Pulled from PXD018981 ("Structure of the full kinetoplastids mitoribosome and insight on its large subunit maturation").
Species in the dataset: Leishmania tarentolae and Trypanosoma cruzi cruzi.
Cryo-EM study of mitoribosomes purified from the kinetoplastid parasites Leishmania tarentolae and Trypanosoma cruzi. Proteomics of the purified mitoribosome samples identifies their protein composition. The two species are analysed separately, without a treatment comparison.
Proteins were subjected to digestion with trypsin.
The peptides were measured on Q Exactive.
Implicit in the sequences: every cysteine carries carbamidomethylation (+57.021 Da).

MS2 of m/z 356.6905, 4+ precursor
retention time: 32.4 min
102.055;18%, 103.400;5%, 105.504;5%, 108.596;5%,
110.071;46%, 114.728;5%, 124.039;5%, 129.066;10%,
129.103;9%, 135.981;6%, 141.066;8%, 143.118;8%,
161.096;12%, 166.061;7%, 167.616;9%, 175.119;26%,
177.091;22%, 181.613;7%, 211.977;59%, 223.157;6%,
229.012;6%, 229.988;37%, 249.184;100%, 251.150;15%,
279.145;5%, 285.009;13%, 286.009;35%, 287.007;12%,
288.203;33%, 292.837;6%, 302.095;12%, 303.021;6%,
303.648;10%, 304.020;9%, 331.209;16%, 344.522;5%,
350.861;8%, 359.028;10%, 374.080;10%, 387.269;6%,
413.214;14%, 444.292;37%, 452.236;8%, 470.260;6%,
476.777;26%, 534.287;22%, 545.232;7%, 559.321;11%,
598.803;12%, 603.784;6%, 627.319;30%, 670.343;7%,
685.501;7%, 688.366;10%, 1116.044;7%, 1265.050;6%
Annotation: [(175.119, "y(1)"), (331.209, "y(3)"), (444.292, "y(4)"), (476.777, "y(8) 2+"), (534.287, "y(9) 2+"), (598.803, "y(10) 2+"), (627.319, "y(11) 2+"), (143.118, "a(2)"), (302.095, "int(GED)"), (102.055, "imm E"), (110.071, "imm H")]
Shortlist:
* VAGEDSRHQIGVR [almost certain, 99%]
PTMs: none
Calculated monoisotopic mass: 1422.7328 Da
Precursor mass error: +0.1 ppm
Intensity explained: 30%
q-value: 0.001
Precursor neutral mass: 1422.733 Da